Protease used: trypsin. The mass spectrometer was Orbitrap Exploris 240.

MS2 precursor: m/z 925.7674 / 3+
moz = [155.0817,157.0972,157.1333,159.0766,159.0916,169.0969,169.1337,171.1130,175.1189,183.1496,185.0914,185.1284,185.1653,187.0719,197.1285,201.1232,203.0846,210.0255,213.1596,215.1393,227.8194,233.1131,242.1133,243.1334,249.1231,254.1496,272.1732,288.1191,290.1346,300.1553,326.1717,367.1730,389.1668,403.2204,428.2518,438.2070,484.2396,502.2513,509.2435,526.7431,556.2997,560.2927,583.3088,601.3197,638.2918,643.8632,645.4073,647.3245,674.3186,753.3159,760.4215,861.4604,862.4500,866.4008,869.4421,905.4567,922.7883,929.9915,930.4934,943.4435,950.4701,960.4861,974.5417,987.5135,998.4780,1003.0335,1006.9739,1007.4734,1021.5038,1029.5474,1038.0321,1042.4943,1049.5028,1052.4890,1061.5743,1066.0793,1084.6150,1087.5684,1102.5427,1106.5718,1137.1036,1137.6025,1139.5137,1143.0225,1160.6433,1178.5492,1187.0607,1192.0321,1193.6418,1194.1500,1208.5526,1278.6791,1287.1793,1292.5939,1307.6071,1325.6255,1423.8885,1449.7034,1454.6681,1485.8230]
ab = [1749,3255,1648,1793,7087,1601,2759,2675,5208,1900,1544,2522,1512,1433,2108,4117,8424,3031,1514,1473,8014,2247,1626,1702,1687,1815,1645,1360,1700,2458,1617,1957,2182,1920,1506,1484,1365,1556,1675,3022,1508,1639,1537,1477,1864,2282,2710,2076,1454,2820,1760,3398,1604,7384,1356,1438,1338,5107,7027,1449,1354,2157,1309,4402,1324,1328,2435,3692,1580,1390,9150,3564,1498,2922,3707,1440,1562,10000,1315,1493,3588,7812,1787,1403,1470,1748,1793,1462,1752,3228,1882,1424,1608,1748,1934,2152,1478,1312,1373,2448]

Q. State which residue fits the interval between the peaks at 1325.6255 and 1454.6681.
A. A gap of 129.0426 fits glutamate (E), residue mass 129.0426.

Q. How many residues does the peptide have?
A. The peptide has 26 residues.

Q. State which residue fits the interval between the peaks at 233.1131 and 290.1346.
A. The match is glycine (G): gap 57.0215, residue mass 57.0215.

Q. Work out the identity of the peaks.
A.
mz,ion
159.0916,W immonium
233.1131,y(2)
290.1346,y(3)
367.1730,b(3)
403.2204,y(4)
438.2070,b(4)
509.2435,b(5)
526.7431,b(9)^2
638.2918,b(6)
674.3186,y(7)-H2O
753.3159,b(7)
866.4008,b(8)
1006.9739,b(18)^2
1007.4734,b(18)^2 13C
1042.4943,b(19)^2
1052.4890,b(9)
1106.5718,y(11)
1139.5137,b(10)
1143.0225,b(21)-NH3^2
1178.5492,b(22)-NH3^2
1187.0607,b(22)^2
1208.5526,b(11)-H2O
1307.6071,b(12)-H2O
1325.6255,b(12)
1454.6681,b(13)

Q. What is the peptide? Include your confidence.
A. TQHAAEDLWSSVENTSKQAMSALGVD, secure

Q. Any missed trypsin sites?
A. missed=1; after K17.

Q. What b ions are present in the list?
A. b3, b4, b5, b6, b7, b8, b9, b10, b12, b13, b18, b19 and b22.